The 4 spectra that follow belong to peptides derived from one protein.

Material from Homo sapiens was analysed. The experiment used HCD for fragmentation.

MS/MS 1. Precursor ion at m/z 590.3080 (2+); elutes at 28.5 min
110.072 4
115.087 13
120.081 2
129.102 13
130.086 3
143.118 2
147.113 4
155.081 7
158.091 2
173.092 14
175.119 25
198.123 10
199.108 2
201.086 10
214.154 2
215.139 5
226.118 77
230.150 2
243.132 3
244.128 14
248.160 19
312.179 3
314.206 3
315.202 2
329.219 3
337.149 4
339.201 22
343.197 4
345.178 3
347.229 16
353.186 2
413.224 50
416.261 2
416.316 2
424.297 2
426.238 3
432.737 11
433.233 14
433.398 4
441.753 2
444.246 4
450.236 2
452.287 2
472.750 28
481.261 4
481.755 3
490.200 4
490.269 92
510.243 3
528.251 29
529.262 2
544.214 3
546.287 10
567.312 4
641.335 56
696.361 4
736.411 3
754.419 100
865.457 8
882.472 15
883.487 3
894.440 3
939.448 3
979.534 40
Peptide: AEPQLLDTHR
Estimated confidence: near certain
Fragment ions: 754.419 y6 | 490.269 y8^2+ | 226.118 int. PQ | 641.335 y5 | 413.224 y3 | 979.534 y8 | 528.251 y4 | 175.119 y1 | 339.201 int. PQL | 882.472 y7 | 173.092 a2 | 433.233 y7-NH3^2+ | 432.737 y7-H2O^2+ | 201.086 b2 | 198.123 int. PQ-CO | 865.457 y7-NH3 | 110.072 H immonium | 567.312 int. PQLLD | 481.261 y8-H2O^2+ | 481.755 y8-NH3^2+ | 510.243 y4-H2O | 736.411 y6-H2O | 312.179 y2 | 452.287 int. PQLL | 158.091 y1-NH3

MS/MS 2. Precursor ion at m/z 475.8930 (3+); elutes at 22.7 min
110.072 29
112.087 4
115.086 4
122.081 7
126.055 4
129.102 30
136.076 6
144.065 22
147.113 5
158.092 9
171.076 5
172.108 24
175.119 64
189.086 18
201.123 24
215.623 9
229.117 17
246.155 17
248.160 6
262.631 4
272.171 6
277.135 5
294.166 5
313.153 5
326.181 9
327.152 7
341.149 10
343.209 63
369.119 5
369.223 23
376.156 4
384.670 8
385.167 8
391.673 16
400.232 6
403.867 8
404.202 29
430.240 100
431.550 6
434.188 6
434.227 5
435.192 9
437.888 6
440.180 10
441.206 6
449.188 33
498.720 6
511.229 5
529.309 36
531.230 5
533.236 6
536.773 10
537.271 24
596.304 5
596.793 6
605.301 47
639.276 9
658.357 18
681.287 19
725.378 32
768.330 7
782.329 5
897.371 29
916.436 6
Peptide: DTHREEEVSPAR
Estimated confidence: near certain
Fragment ions: 430.240 y4 | 175.119 y1 | 343.209 y3 | 605.301 y10^2+ | 529.309 y5 | 449.188 b7^2+ | 110.072 H immonium | 897.371 b7 | 201.123 int. EV-CO | 172.108 y3^2+ | 189.086 a2 | 658.357 y6 | 229.117 int. EV | 246.155 y2 | 440.180 b7-H2O^2+ | 536.773 y9^2+ | 158.092 y1-NH3 | 215.623 y4^2+ | 326.181 y3-NH3 | 384.670 b6^2+ | 403.867 y10^3+ | 768.330 b6 | 498.720 b8^2+ | 596.793 y10-NH3^2+ | 916.436 y8 | 533.236 b9-H2O^2+ | 294.166 int. HR | 112.087 R-NH3 immonium | 376.156 b6-NH3^2+

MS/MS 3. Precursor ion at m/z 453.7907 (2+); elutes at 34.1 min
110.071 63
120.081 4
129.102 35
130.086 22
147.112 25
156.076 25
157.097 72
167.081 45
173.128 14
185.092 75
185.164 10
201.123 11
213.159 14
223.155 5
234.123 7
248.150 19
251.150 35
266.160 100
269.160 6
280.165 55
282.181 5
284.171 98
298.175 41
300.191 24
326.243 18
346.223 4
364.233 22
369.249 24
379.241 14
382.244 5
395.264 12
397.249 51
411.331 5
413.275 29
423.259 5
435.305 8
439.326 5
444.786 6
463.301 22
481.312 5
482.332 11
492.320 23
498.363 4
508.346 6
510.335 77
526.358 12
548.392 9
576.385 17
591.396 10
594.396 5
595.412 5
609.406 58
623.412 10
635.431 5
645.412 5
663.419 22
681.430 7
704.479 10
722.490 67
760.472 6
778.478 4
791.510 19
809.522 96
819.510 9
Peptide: PSLVLIHK
Estimated confidence: near certain
Fragment ions: 266.160 y2-H2O | 284.171 y2 | 809.522 y7 | 185.092 b2 | 157.097 a2 | 722.490 y6 | 110.071 H immonium | 609.406 y5 | 280.165 b3-H2O | 167.081 b2-H2O | 298.175 b3 | 251.150 int. IH | 129.102 y1-H2O | 413.275 int. SLVL | 147.112 y1 | 300.191 int. SLV | 492.320 b5-H2O | 130.086 y1-NH3 | 463.301 int. VLIH | 364.233 int. LIH | 791.510 y7-H2O | 326.243 int. LVL | 173.128 int. SL-CO | 213.159 int. LV | 201.123 int. SL | 185.164 int. LV-CO | 623.412 b6 | 444.786 prec-H2O^2+ | 760.472 b7 | 282.181 int. SLV-H2O | 439.326 int. LVLI | 595.412 a6 | 223.155 int. IH-CO

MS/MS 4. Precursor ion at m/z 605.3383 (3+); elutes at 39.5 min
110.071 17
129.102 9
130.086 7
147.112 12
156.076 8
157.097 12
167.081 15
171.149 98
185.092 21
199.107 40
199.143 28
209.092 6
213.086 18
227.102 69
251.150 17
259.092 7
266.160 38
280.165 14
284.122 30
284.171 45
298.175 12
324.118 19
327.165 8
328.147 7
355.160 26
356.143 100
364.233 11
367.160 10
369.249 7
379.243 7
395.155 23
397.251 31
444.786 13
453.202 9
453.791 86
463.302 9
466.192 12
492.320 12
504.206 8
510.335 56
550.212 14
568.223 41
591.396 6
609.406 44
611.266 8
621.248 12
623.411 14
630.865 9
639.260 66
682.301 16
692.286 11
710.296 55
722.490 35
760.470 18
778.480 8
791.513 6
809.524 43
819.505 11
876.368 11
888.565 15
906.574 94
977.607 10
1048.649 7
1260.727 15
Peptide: VVPEEPDAAPSLVLIHK
Estimated confidence: near certain
Fragment ions: 356.143 int. PEE | 171.149 a2 | 906.574 y8 | 453.791 y8^2+ | 227.102 int. PE | 639.260 int. PEEPDA | 510.335 y4 | 284.171 y2 | 609.406 y5 | 809.524 y7 | 568.223 int. PEEPD | 199.107 int. PE-CO | 266.160 y2-H2O | 722.490 y6 | 397.251 y3 | 284.122 int. PDA | 199.143 b2 | 355.160 int. PDAA | 185.092 int. PS | 213.086 int. PD | 110.071 H immonium | 251.150 int. IH | 1260.727 y12 | 888.565 y8-H2O | 167.081 int. PS-H2O | 280.165 int. PSL-H2O | 623.411 int. PSLVLI | 444.786 y8-H2O^2+ | 157.097 int. PS-CO | 147.112 y1 | 298.175 int. PSL | 364.233 int. LIH | 977.607 y9 | 129.102 y1-H2O | 463.302 int. VLIH | 630.865 y12^2+ | 327.165 int. AAPS | 1048.649 y10 | 259.092 int. EE | 379.243 y3-H2O | 130.086 y1-NH3 | 791.513 y7-H2O | 209.092 int. PE-H2O

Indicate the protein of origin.
Zinc finger protein 408 (ZNF408, Q9H9D4).

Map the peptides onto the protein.
AEPQLLDTHR (654-663), DTHREEEVSPAR (660-671), VVPEEPDAAPSLVLIHK (687-703), PSLVLIHK (696-703).

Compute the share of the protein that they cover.
35 out of 720 residues (5%).